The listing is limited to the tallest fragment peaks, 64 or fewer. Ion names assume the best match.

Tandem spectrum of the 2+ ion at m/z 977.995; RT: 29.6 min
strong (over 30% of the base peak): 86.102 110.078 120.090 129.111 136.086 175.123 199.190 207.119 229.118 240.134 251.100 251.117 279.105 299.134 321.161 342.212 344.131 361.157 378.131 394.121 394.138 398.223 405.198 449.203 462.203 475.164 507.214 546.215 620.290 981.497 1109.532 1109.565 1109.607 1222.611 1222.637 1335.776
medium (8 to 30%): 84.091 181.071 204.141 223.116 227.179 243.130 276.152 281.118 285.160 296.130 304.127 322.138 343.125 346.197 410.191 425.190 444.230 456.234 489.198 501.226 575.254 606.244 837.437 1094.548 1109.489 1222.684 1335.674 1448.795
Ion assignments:
  175.123 y1 +R
  981.497 y8
  1109.565 y10 +GA
  1222.637 y11 +I
  1335.776 y12 +L
  1448.795 y13 +L
  279.105 b2 +DY
  394.121 b3 +D
  507.214 b4 +L
  620.290 b5 +L
  321.161 y2-NH3
  489.198 b4-H2O
  251.100 a2
  129.111 imm. R
Call: DYDLLLIGASESNLLYR
Estimated confidence: high, 99%
PTMs: none
Molecular formula: C88H139N21O29
Calculated monoisotopic mass: 1954.0048 Da
Intensity explained: 27%
Bonds covered: 8 of 16
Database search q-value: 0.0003
Species: Helicobacter pylori
Order not shown by the fragments: D1-Y2, G8-A9, S10-Y16

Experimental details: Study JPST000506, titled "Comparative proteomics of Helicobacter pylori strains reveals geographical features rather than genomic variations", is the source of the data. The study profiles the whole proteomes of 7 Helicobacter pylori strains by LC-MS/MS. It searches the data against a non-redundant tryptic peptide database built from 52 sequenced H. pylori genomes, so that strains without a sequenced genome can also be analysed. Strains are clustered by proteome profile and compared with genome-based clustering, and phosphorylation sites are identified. Sample details: organism: Helicobacter pylori. The protein sample was treated with trypsin for digestion.